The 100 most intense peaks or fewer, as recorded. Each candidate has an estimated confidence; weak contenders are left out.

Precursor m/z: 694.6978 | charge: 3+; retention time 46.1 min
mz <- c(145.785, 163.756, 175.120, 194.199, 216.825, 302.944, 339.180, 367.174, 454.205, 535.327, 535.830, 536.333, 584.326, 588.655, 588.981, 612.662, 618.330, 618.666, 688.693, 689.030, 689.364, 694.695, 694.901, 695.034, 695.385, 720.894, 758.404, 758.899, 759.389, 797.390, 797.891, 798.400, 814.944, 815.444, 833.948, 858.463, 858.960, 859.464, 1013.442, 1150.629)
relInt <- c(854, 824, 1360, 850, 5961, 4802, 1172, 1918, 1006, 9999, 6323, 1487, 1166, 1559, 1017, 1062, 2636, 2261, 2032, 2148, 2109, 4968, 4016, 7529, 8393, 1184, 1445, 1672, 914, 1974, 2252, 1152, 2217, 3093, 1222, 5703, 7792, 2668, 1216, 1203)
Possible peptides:
1) ASAHSIVECDPVRKEVSVR 90%
Mods: none; Theoretical neutral mass: 2081.0688 Da; Precursor mass error: +1.3 ppm; Intensity explained: 65%; Bond coverage: 6 of 18; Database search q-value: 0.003; Source protein: Kinesin-like protein KIF11 (KIF11, P52732); Position in protein: 35-53; Stretches of unproven order: A1-A3, V7-D10, P11-V18
Ions assigned: 535.327 = y9++ | 858.960 = y15++ isotope | 695.034 = precursor+++ isotope | 535.830 = y9++ isotope | 858.463 = y15++ | 694.695 = precursor+++ | 815.444 = y14++ isotope | 859.464 = y15++ 2nd isotope | 618.330 = y16+++ | 618.666 = y16+++ isotope | 814.944 = y14++ | 689.030 = precursor-H2O+++ isotope | 689.364 = precursor-H2O+++ 2nd isotope | 688.693 = precursor-H2O+++ | 367.174 = b4 | 758.899 = y13++ isotope | 536.333 = y9++ 2nd isotope | 758.404 = y13++ | 175.120 = y1 | 1013.442 = b10 | 339.180 = a4 | 584.326 = y10-NH3++ | 454.205 = b5

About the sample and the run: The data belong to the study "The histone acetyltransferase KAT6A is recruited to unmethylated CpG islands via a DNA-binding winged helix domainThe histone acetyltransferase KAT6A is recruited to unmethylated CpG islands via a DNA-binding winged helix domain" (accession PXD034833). In terms of species, the sample is from Homo sapiens. Proteolytic enzyme: trypsin. Peptides were fragmented with HCD and the spectra were recorded on Q Exactive HF.